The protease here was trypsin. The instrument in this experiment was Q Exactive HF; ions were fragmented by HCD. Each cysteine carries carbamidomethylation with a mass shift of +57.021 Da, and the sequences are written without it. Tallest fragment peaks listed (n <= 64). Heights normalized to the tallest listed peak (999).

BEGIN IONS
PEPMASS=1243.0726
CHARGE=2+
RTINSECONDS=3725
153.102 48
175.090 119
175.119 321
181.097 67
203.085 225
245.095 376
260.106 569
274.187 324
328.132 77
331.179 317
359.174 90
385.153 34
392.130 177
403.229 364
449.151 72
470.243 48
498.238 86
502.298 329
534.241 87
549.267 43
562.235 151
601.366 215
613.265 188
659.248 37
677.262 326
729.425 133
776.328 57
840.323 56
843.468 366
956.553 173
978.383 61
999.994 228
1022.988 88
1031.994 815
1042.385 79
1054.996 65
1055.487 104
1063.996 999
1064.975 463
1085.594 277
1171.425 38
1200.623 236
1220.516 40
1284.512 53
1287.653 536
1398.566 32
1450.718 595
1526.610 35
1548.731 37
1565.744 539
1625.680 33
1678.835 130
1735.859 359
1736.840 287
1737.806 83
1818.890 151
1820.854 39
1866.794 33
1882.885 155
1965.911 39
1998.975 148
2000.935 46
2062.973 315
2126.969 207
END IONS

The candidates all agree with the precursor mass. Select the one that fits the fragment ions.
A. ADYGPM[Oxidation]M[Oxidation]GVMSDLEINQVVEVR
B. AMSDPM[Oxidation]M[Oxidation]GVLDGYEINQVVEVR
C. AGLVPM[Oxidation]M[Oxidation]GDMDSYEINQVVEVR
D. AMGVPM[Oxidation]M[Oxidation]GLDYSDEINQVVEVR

The answer is D, AMGVPM[Oxidation]M[Oxidation]GLDYSDEINQVVEVR.

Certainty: secure
Interpreted peaks: 175.12 (y1+) | 274.19 (y2+) | 403.23 (y3+) | 502.30 (y4+) | 601.37 (y5+) | 729.43 (y6+) | 843.47 (y7+) | 956.55 (y8+) | 1085.59 (y9+) | 1200.62 (y10+) | 1287.65 (y11+) | 1450.72 (y12+) | 1565.74 (y13+) | 1678.84 (y14+) | 1735.86 (y15+) | 1882.89 (y16+) | 2126.97 (y18+) | 1064.00 (y18++) | 203.09 (b2+) | 260.11 (b3+) | 359.17 (b4+) | 1818.89 (y16-CH4SO+) | 1965.91 (y17-CH4SO+) | 2062.97 (y18-CH4SO+) | 1031.99 (y18-CH4SO++) | 175.09 (a2+) | 331.18 (a4+) | 245.10 (int. PM[Oxidation]) | 392.13 (int. PM[Oxidation]M[Oxidation]) | 449.15 (int. PM[Oxidation]M[Oxidation]G) | 562.24 (int. PM[Oxidation]M[Oxidation]GL) | 677.26 (int. PM[Oxidation]M[Oxidation]GLD)